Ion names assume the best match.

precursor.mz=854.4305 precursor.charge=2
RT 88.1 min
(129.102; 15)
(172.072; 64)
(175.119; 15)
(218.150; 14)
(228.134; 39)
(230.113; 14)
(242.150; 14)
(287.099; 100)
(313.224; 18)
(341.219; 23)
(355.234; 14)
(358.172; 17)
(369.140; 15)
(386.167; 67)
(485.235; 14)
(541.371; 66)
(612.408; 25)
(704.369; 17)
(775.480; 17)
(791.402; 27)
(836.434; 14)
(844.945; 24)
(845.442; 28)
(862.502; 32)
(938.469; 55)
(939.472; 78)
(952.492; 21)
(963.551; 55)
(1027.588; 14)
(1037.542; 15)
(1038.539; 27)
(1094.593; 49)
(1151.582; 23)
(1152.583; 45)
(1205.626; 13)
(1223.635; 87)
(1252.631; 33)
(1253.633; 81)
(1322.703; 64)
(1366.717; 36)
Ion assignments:
* 218.150 = y2 +AK
* 541.371 = y5 +PLL
* 612.408 = y6 +A
* 862.502 = y8 +SY
* 963.551 = y9 +T
* 1094.593 = y10 +M
* 1223.635 = y11 +E
* 1322.703 = y12 +V
* 172.072 = b2 +NG
* 287.099 = b3 +D
* 386.167 = b4 +V
* 485.235 = b5 +V
* 129.102 = y1-H2O
* 313.224 = y3-H2O
* 1205.626 = y11-H2O
* 369.140 = b4-NH3
* 358.172 = a4
Proposed peptides:
1. NGDVVEMTSYAPLLAK | 0.90
PTMs: none
Intensity explained: 52%
Backbone bonds with an ion: 10 of 15
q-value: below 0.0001
Order not shown by the fragments: N1-G2, S9-Y10, P12-L14, A15-K16

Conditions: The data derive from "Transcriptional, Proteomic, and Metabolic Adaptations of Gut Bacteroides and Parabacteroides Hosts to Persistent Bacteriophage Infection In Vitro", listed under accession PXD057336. Digest: trypsin. Instrument: Orbitrap Exploris 480; fragmentation: HCD.